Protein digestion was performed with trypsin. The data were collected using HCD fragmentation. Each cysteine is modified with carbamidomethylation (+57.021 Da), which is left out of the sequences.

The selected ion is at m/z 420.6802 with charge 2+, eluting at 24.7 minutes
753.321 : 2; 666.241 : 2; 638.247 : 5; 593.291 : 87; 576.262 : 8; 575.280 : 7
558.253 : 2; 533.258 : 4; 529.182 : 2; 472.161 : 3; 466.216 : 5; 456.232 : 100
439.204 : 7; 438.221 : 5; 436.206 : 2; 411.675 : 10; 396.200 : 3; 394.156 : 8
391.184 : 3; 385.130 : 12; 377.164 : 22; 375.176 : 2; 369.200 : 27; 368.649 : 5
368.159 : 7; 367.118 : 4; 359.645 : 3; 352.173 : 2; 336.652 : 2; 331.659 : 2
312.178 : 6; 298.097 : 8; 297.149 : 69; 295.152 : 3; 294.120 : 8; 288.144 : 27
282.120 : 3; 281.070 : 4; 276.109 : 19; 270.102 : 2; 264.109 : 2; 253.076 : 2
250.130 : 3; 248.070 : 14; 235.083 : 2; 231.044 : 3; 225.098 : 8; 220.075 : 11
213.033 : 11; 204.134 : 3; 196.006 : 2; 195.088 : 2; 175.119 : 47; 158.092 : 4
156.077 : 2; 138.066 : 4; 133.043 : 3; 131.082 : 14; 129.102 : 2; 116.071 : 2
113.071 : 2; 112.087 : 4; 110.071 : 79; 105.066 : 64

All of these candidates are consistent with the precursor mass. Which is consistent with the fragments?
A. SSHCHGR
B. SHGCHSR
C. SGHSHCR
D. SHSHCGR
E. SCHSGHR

Answer: E
Totals of matched b and y ions: 6 for A, 6 for B, 5 for C, 5 for D and 13 for E.

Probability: 0.99
Peaks accounted for: 110.071 [imm(H)], 112.087 [imm(R-NH3)], 133.043 [imm(C(cam))], 158.092 [y1-NH3], 175.119 [y1], 195.088 [internal-GH], 220.075 [a2], 225.098 [internal-HS], 248.070 [b2], 264.109 [internal-HSG-H2O], 270.102 [internal-CH-CO], 282.120 [internal-HSG], 288.144 [y5-H2O²⁺], 295.152 [y2-NH3], 297.149 [y5²⁺], 298.097 [internal-CH], 312.178 [y2], 352.173 [y3-NH3], 367.118 [b3-H2O], 368.159 [y6-H2O²⁺], 368.649 [y6-NH3²⁺], 369.200 [y3], 377.164 [y6²⁺], 385.130 [b3], 411.675 [p-H2O²⁺], 438.221 [y4-H2O], 439.204 [y4-NH3], 456.232 [y4], 472.161 [b4], 529.182 [b5], 575.280 [y5-H2O], 576.262 [y5-NH3], 593.291 [y5], 638.247 [a6], 666.241 [b6], 753.321 [y6]